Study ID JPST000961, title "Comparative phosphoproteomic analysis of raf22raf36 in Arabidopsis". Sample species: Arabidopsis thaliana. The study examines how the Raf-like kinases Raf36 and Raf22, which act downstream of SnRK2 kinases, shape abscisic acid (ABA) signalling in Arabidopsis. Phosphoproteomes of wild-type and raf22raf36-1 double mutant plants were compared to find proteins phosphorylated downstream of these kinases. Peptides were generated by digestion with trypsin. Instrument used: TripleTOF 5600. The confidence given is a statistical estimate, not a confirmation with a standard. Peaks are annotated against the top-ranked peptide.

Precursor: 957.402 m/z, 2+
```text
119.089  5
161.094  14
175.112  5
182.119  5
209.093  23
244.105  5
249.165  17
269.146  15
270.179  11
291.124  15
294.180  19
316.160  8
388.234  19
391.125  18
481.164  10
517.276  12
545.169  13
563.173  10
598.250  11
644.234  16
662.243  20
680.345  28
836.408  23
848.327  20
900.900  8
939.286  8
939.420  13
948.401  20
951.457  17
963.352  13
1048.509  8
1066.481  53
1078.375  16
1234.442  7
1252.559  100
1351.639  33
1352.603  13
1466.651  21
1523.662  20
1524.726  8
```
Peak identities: 388.234 [y_3 +NVR] | 517.276 [y_4 +E] | 680.345 [y_5 +Y] | 951.457 [y_8 +DGV] | 1066.481 [y_9 +D] | 1252.559 [y_10 +W] | 1351.639 [y_11 +V] | 1466.651 [y_12 +D] | 1523.662 [y_13 +G] | 391.125 [b_4] | 563.173 [b_6 +GD] | 662.243 [b_7 +V] | 848.327 [b_8 +W] | 963.352 [b_9 +D] | 1078.375 [b_10 +D] | 545.169 [b_6-H2O] | 598.250 [b_7-CH4SO] | 644.234 [b_7-H2O] | 948.401 [precursor-H2O(2+)]
Sequence: GGEM[Oxidation]GDVWDDGVYENVR (99%)
PTMs: oxidation on M4 | Elemental formula: C80H116N22O31S | Calculated mass: 1912.7898 Da | Intensity explained: 65% | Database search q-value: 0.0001 | Precursor neutral mass: 1912.789 Da